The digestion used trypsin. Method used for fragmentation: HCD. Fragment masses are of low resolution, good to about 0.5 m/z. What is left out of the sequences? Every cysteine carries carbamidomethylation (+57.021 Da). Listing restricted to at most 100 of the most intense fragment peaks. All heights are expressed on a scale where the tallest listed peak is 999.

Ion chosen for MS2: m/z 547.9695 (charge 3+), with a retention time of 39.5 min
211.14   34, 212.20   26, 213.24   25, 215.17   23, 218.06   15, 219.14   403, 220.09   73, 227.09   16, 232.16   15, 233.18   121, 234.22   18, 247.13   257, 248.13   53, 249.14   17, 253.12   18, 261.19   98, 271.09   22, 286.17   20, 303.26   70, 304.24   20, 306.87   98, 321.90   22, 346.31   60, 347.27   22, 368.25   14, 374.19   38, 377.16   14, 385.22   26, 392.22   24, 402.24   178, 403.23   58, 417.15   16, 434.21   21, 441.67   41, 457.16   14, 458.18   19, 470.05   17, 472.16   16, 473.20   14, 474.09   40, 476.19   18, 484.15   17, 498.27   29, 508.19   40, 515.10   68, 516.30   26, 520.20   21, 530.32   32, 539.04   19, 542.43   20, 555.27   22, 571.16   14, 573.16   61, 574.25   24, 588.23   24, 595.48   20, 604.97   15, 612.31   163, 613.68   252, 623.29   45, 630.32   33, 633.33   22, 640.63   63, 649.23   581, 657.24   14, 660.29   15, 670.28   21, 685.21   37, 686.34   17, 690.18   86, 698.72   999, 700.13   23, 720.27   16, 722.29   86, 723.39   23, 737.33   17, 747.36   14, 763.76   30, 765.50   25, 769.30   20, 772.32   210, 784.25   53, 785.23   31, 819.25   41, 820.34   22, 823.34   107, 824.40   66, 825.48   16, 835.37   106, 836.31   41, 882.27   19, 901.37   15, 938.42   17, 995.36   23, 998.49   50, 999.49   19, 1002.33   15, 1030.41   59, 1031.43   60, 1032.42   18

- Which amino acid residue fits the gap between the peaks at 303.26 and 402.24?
  Subtraction gives 98.98, which matches the residue mass of valine (V) (99.07).

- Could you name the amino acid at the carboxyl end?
  R, arginine.

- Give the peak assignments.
  303.26 y3
402.24 y4
612.31 y6
306.87 y6^2
823.34 y8
613.68 y11^2
649.23 y12^2
698.72 y13^2
772.32 y14^2
247.13 b2
346.31 b3
819.25 b7
1030.41 b9
219.14 a2
403.23 y4 13C
820.34 b7 13C
824.40 y8 13C

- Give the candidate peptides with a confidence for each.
  VFVAMRDPNPLVAGR 0.99

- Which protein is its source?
  Riboflavin biosynthesis protein RibD (ribD, P17618), residues 95 to 109.

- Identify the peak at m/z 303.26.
  At m/z 303.26: y3, corresponding to the last 3 residues (AGR), charge 1+.

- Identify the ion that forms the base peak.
  Ion: y13^2. m/z: 698.72. Corresponds to the last 13 residues (VAMRDPNPLVAGR), charge 2+.

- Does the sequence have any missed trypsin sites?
  1, namely after R6.